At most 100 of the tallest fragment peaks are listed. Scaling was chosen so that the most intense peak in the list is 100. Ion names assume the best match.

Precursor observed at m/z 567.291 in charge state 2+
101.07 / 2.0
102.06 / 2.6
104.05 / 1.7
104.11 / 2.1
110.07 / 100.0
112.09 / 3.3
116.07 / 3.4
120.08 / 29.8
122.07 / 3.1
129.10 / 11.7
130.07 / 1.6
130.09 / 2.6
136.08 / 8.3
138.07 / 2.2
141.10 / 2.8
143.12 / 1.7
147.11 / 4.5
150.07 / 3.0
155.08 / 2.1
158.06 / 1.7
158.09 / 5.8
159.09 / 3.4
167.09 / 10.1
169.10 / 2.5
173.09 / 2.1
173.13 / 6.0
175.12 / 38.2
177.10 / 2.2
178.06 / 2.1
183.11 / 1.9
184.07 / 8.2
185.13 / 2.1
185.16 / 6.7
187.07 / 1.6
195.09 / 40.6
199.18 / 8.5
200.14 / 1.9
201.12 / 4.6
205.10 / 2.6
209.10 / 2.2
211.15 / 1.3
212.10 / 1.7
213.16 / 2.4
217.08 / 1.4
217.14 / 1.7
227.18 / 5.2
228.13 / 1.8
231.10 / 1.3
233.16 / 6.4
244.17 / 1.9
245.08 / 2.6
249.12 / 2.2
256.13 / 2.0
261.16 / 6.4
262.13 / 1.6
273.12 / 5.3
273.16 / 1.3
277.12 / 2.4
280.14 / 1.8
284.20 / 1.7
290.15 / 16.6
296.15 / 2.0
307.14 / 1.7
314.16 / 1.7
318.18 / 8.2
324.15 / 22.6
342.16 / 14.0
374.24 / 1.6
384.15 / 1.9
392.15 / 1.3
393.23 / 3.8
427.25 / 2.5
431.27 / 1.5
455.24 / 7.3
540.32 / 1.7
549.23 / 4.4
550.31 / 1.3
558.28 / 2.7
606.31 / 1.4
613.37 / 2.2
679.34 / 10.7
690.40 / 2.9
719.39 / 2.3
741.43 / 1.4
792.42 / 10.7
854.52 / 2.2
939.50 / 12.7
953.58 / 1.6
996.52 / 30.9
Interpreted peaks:
175.12: y_1
290.15: y_2
679.34: y_5
792.42: y_6
939.50: y_7
996.52: y_8
195.09: b_2
342.16: b_3
455.24: b_4
158.09: y_1-NH3
273.12: y_2-NH3
549.23: y_4-NH3
324.15: b_3-H2O
550.31: b_5-H2O
167.09: a_2
314.16: a_3
427.25: a_4
558.28: p-H2O++
177.10: internal GF-CO
199.18: internal LI-CO
205.10: internal GF
217.08: internal ED-CO
227.18: internal LI
233.16: internal FL-CO
245.08: internal ED
249.12: internal FE-CO
261.16: internal FL
277.12: internal FE
318.18: internal GFL
374.24: internal FLI
392.15: internal FED
431.27: internal GFLI
102.06: imm. E
110.07: imm. H
112.09: imm. R-NH3
120.08: imm. F
Match: HGFLIFEDR
Assignment confidence: firm
Formula: C53H76N14O14
Intensity explained: 75%
Bond coverage: 6 of 8
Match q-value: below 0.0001
Protein: Orotidine 5'-phosphate decarboxylase (pyr-4, P05035)
Species: Neurospora crassa
Observed mass: 1132.567 Da
Order not fixed by the main ion series: I5-E7

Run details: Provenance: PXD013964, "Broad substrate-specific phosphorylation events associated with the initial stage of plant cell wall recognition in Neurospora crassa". Sample from Neurospora crassa. The sample: strain: FGSC 2489; genotype: wild type; medium: Vogel's salts, pre-grown on 2% sucrose; treatment: D-galacturonic acid + L-rhamnose; dose: 1 mM each; time: 2 minute. Enzyme: trypsin. Analysis was carried out on Q Exactive.